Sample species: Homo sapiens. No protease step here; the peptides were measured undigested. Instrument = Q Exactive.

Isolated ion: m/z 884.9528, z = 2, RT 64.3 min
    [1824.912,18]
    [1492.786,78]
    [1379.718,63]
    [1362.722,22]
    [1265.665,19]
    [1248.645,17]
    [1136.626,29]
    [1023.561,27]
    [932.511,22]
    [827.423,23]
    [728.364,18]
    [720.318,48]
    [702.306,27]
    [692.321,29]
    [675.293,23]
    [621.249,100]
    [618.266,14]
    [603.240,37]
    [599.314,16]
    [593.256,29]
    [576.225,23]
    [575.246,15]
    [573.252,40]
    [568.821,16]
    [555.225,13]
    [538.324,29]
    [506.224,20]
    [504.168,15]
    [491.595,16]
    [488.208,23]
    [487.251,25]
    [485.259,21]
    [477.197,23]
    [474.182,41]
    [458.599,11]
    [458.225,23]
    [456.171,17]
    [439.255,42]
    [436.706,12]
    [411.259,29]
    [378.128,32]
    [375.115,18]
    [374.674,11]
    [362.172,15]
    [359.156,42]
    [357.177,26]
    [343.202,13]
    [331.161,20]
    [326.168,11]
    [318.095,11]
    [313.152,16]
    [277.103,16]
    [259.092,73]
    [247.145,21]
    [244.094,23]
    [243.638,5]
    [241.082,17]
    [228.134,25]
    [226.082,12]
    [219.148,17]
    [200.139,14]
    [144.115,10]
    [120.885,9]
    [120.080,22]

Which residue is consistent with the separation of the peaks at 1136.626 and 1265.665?
The residue mass of glutamate (E) is 129.043, which matches the gap of 129.039.

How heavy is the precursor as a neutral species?
That works out to 1767.891 Da: (m/z − 1.00728) × 2.

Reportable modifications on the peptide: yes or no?
Yes, it bears cyclisation to pyroglutamate on the N-terminus.

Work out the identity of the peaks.
y2 = 277.103, b3 = 326.168, b4 = 439.255, b5 = 538.324, b9 = 1023.561, b10 = 1136.626, b10 2+ = 568.821, b11 = 1265.665, b12 = 1379.718, b13 = 1492.786, y2-H2O = 259.092, b11-NH3 = 1248.645, a4 = 411.259, internal ENL = 357.177

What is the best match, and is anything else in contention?
[-17.0265]-QTLIVKNENLENLEE (confidence 99%)

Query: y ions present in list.
y2.

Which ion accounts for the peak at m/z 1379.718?
m/z 1379.718 is due to b12, that is, the first 12 residues (QTLIVKNENLEN), charge 1+.